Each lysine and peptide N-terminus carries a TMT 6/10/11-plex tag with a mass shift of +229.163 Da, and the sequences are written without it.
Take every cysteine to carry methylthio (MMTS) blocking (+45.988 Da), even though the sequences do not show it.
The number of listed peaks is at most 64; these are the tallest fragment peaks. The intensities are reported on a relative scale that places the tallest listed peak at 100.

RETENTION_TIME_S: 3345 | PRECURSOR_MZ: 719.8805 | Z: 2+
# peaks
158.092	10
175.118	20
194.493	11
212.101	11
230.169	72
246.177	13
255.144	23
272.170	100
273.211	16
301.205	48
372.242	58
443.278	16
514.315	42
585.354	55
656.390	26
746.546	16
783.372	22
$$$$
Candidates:
1. AAAAAAPGGGGGEPR - confident, 99%
Modifications: only the fixed ones; Molecular formula: C57[13C]4H100N19[15N]O20; Monoisotopic mass: 1437.7527 Da; Precursor error: -4.4 ppm; Observed mass: 1437.746 Da; Order taken from the database: P7-E13
Matched peaks:
158.092 y1-NH3
175.118 y1
212.101 internal PGG
230.169 intact tag
255.144 y2-NH3
272.170 y2
273.211 a1
301.205 b1
372.242 b2
443.278 b3
514.315 b4
585.354 b5
656.390 b6
783.372 y9

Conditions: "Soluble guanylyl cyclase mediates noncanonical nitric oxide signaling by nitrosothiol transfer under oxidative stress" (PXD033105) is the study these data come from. Species in the dataset: Mus musculus and Rattus norvegicus. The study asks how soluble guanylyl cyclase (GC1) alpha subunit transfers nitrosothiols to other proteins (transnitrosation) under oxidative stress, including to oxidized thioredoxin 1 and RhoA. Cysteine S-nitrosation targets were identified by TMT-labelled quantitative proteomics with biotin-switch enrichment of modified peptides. Peptides were produced with trypsin as the protease. Spectra from Q Exactive HF.